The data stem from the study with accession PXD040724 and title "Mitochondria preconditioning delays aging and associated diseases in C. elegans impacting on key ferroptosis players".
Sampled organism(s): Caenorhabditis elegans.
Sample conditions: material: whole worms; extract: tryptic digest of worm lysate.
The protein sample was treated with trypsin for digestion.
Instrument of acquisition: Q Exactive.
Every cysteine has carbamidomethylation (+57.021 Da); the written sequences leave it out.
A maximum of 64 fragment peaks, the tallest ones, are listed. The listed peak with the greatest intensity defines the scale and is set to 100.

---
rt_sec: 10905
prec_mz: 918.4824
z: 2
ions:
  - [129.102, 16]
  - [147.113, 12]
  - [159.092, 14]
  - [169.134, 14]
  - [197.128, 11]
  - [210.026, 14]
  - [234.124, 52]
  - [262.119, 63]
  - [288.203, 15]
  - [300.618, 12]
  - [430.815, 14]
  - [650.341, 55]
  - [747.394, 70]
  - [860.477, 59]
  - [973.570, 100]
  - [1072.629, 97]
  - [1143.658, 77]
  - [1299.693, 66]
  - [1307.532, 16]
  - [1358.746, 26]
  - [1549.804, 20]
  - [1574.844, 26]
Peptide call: NFSESQAVLICWLLR (99%)
PTMs: only the fixed ones | Mass error: +5.6 ppm | Share of listed intensity explained: 71% | Cleavages seen: 8 of 14 | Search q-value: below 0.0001 | Source protein: 26S proteasome non-ATPase regulatory subunit 3 (rpn-3, Q04908) | Residues: 210-224 | Species: Caenorhabditis elegans | Observed mass: 1834.950 Da | Stretches of unproven order: N1-F2, S3-E4, S5-Q6, C11-L13, L14-R15
Assigned peaks:
159.092 → W immonium
234.124 → a2
262.119 → b2
288.203 → y2
747.394 → y5
860.477 → y6
973.570 → y7
1072.629 → y8
1143.658 → y9
1358.746 → y11
1574.844 → y13